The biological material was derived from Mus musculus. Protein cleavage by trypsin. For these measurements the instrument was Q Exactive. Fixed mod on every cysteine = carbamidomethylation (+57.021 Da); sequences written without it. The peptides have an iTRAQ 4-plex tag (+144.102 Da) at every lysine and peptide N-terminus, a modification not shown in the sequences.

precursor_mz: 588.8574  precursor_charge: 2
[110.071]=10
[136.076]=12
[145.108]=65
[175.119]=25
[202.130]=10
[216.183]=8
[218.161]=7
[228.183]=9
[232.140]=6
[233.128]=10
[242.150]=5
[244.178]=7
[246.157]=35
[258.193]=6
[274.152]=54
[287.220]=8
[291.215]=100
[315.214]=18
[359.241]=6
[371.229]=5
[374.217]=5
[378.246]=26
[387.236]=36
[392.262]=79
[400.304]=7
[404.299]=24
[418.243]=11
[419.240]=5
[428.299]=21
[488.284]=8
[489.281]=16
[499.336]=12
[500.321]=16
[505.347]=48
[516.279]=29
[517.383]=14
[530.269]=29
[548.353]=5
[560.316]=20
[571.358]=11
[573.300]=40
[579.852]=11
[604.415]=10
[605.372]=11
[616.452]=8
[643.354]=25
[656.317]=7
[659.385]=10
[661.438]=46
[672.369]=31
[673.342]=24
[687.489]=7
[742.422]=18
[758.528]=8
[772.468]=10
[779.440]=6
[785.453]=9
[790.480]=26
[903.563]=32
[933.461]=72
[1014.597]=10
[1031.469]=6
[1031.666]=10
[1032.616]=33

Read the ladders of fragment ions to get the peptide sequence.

The precursor at m/z 588.8574 with charge 2+ has a neutral mass of 1175.700 Da.

Stepping through the y ions from the C-terminus, beginning from water plus a proton (19.018):
y1 291.215: +272.197 = K(+144.10)
y2 392.262: +101.047 = T
y3 505.347: +113.085 = L/I
y4 604.415: +99.068 = V
y5 661.438: +57.023 = G
y6 790.480: +129.042 = E
y7 903.563: +113.083 = L/I
Beyond the last y ion, up to the whole peptide (MH+): 273.14 = E with the terminal +144.10

b ladder from the N-terminus, baseline proton = 1.007:
b1 274.152: +273.145 = E with the terminal +144.10
b2 387.236: +113.084 = L/I
b3 516.279: +129.043 = E
b4 573.300: +57.021 = G
b5 672.369: +99.069 = V
b6 785.453: +113.084 = L/I
MH+ minus water minus the last b ion: 373.24 = a gap (could be K(+144.10) + T, in either order)

The matched peptide is ELEGVITK, calculated mass 1175.701 Da. The masses do not tell L from I, so that choice is not read from the ladders.

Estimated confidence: 99%
Peak assignments:
145.11: tag ion
246.16: a1
274.15: b1
291.22: y1
359.24: a2
371.23: internal-GVIT
387.24: b2
392.26: y2
488.28: a3
505.35: y3
516.28: b3
573.30: b4
579.85: prec-H2O^2
604.42: y4
661.44: y5
672.37: b5
772.47: y6-H2O
785.45: b6
790.48: y6
903.56: y7